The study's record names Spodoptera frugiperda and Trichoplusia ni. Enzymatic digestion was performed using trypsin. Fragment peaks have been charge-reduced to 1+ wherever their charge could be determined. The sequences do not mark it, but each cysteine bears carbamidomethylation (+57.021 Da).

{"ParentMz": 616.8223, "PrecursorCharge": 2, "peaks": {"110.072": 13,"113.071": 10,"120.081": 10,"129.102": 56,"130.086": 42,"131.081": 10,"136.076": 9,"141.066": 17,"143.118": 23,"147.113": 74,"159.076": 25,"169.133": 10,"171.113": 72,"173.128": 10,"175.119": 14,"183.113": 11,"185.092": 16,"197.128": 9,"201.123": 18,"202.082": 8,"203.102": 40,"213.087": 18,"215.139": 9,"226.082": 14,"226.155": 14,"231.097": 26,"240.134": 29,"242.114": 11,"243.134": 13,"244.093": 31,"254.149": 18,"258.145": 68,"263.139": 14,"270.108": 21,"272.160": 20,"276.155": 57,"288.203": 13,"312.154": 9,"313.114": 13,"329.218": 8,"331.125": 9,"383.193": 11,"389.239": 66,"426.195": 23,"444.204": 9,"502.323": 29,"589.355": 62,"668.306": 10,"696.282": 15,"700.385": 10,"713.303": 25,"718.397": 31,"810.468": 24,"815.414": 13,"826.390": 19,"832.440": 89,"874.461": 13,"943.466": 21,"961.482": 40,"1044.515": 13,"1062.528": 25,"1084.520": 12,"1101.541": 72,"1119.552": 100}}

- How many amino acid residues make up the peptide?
  Peptide length = 11 residues.

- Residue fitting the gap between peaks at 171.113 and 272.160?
  The peaks are 101.047 apart, matching threonine (T) with residue mass 101.048.

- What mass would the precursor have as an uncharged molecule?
  1231.630 Da, where the mass equals 2 times (m/z − 1.00728).

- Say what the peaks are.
  147.113: y1
276.155: y2
389.239: y3
502.323: y4
589.355: y5
718.397: y6
832.440: y7
961.482: y8
1062.528: y9
1119.552: y10
171.113: b2
272.160: b3
129.102: y1-H2O
130.086: y1-NH3
258.145: y2-H2O
700.385: y6-H2O
815.414: y7-NH3
943.466: y8-H2O
1044.515: y9-H2O
1101.541: y10-H2O
254.149: b3-H2O
383.193: b4-H2O
713.303: b7-H2O
826.390: b8-H2O
143.118: a2
131.081: GT-CO internal
141.066: GT-H2O internal
159.076: GT internal
173.128: SL-CO internal
183.113: SL-H2O internal
201.123: SL internal
203.102: TE-CO internal
213.087: TE-H2O internal
215.139: LE-CO internal
226.082: EN-H2O internal
231.097: TE internal
243.134: LE internal
244.093: EN internal
313.114: NES-H2O internal
331.125: NES internal

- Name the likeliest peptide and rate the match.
  IGTENESLLEK
Posterior probability: 99%

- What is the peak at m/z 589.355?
  The peak at m/z 589.355 comes from y5, that is, the last 5 residues (SLLEK), charge 1+.

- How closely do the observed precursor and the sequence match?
  Error +0.4 ppm vs. calculated m/z 616.8221.

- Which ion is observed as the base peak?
  You are looking at y10 at m/z 1119.552, which corresponds to the last 10 residues (GTENESLLEK), charge 1+.